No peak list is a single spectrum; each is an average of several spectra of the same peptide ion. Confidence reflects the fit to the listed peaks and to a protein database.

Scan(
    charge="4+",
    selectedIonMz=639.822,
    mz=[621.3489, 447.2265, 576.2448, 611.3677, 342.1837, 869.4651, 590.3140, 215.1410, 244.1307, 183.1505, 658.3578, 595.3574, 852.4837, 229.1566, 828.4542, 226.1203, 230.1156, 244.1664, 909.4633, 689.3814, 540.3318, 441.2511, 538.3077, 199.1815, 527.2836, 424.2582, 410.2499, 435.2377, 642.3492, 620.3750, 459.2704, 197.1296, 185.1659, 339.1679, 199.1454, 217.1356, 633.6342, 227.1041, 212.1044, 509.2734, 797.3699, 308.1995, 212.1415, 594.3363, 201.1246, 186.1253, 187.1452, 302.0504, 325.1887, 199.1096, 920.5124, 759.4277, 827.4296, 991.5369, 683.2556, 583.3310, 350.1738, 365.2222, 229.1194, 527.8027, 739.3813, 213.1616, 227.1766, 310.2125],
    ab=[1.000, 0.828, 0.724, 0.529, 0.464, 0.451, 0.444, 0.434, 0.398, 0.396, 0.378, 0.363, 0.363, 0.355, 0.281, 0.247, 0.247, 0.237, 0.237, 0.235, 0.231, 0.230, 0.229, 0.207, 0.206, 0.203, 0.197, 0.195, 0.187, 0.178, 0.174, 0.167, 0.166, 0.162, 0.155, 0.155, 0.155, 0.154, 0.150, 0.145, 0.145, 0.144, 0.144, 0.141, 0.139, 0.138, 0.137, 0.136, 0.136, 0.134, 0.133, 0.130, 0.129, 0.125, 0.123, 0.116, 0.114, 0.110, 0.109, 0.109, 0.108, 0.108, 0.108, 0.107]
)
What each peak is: 459.2704 y4, 590.3140 y5, 642.3492 b6, 689.3814 y6, 852.4837 b8, 909.4633 y8
Hits:
  ADVDKLPIPDPEDELGYVMNAVR [fairly confident]
Modifications: none
Chemical formula: C112H178N28O38S
Theoretical neutral mass: 2555.2578 Da
Organism: Escherichia coli

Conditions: The sample comes from Escherichia coli. Peptide fragmentation: HCD.